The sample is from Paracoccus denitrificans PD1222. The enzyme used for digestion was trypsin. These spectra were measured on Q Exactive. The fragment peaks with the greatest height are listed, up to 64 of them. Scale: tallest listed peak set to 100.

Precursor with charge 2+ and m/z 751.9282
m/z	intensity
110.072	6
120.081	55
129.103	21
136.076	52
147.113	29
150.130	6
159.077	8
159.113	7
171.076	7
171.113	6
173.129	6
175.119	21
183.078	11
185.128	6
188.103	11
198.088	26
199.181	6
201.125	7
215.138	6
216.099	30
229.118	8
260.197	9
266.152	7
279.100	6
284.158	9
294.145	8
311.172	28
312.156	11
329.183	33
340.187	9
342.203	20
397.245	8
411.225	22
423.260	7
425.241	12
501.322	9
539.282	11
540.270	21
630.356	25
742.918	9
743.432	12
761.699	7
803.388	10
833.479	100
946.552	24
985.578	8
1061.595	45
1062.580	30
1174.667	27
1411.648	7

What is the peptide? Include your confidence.
QSLLDLPLEAYLK
Assignment confidence: very strong
Next best: none found

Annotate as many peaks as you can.
147.113  y1
260.197  y2
423.260  y3
833.479  y7
946.552  y8
1061.595  y9
1174.667  y10
216.099  b2
329.183  b3
129.103  y1-H2O
198.088  b2-H2O
311.172  b3-H2O
312.156  b3-NH3
425.241  b4-NH3
539.282  b5-H2O
540.270  b5-NH3
1062.580  b10-H2O
188.103  a2
742.918  prec-H2O++
173.129  SL-CO internal
201.125  SL internal
229.118  LD internal
340.187  PLE internal
342.203  LLD internal
411.225  PLEA internal
136.076  imm. Y

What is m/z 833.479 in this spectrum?
m/z: 833.479 | Ion: y7 | Description: the last 7 residues (PLEAYLK), charge 1+

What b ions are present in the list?
b2 and b3.

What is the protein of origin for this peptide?
GmrSD restriction endonucleases N-terminal domain-containing protein (Pden_1528, A1B284), residues 341 to 353.